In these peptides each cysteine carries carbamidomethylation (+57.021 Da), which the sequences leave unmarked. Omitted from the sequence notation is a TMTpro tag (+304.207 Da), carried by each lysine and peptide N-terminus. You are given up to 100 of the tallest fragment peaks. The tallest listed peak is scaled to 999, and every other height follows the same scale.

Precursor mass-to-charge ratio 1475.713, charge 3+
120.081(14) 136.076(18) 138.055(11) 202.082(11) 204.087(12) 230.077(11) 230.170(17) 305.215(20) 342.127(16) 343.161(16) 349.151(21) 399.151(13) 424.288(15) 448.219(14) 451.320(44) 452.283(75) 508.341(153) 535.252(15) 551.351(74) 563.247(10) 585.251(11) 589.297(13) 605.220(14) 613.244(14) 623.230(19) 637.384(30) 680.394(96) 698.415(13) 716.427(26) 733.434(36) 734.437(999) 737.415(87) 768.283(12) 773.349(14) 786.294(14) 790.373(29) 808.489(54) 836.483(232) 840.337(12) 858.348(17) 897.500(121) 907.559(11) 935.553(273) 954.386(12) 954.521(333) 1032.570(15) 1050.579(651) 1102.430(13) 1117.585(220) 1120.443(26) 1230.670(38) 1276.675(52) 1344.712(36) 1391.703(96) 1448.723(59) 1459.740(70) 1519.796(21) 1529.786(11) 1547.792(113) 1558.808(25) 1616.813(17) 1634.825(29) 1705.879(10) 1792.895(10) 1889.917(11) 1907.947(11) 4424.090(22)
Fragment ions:
* 451.32 = y1
* 508.34 = y2
* 637.38 = y3
* 734.44 = y4
* 897.50 = y5
* 954.52 = y6
* 1117.59 = y7
* 1230.67 = y8
* 1344.71 = y9
* 1459.74 = y10
* 1558.81 = y11
* 1705.88 = y12
* 452.28 = b1
* 551.35 = b2
* 680.39 = b3
* 737.42 = b4
* 836.48 = b5
* 935.55 = b6
* 1050.58 = b7
* 1276.68 = b9
* 1391.70 = b10
* 1448.72 = b11
* 1547.79 = b12
* 1634.83 = b13
* 1792.90 = b15
* 716.43 = y4-H2O
* 1032.57 = b7-H2O
* 1529.79 = b12-H2O
* 1616.81 = b13-H2O
* 1889.92 = b16-H2O
* 424.29 = a1
* 808.49 = a5
* 907.56 = a6
* 1519.80 = a12
* 202.08 = SN internal
* 230.08 = DN internal
* 342.13 = DPE internal
* 343.16 = DNL internal
* 349.15 = SNF internal
* 399.15 = PEDG internal
* 448.22 = VSNF internal
* 585.25 = PEDGVS internal
* 120.08 = immonium F
* 136.08 = immonium Y
* 305.22 = cleaved tag
Candidates:
1. FVEGVVDPEDGVSGTDFDYSVSNFVDNLYGYPEGK: 0.99
Formula: C188[13C]14H292N40[15N]4O67
Theoretical neutral mass: 4424.1146 Da
Bond coverage: 25 of 34
From protein: Neuroligin-3 (Nlgn3, Q62889)
Position in protein: 413-447
Precursor neutral mass: 4424.117 Da
Order not fixed by the main ion series: P8-E9, G14-T15, D16-N23

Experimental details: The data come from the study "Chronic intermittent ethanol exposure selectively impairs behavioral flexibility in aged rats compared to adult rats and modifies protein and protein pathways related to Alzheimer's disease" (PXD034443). Organism: Rattus norvegicus. Conditions of this sample: material: hippocampus; time: young adult (8 weeks old at start); tmt mix: ethanol gavage and water gavage rats; fraction: 20. Proteins were cut into peptides with trypsin. Data acquired on Q Exactive HF.